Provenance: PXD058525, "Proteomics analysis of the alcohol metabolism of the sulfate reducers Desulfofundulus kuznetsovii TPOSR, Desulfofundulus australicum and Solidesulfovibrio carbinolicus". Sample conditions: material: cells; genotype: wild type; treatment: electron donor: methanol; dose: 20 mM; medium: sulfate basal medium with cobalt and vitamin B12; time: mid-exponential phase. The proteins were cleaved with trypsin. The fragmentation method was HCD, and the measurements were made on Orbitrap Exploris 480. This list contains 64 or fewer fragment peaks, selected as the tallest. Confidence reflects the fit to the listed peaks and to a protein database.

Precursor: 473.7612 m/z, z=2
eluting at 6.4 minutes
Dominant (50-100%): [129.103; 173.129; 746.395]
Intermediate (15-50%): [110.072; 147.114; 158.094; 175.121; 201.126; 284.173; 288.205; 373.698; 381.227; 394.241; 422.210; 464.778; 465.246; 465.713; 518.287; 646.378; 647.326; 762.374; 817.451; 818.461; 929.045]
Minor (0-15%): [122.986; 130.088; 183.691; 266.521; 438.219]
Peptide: TVVEHPHK, 99%
Mods: none | Precursor error: +4.9 ppm | Explained intensity: 59% | Backbone bonds with an ion: 6 of 7 | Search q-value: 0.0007
Fragment matches: 147.114 is y1; 284.173 is y2; 381.227 is y3; 518.287 is y4; 647.326 is y5; 746.395 is y6; 373.698 is y6^2; 201.126 is b2; 129.103 is y1-H2O; 130.088 is y1-NH3; 173.129 is a2; 465.246 is p-NH3^2; 110.072 is imm H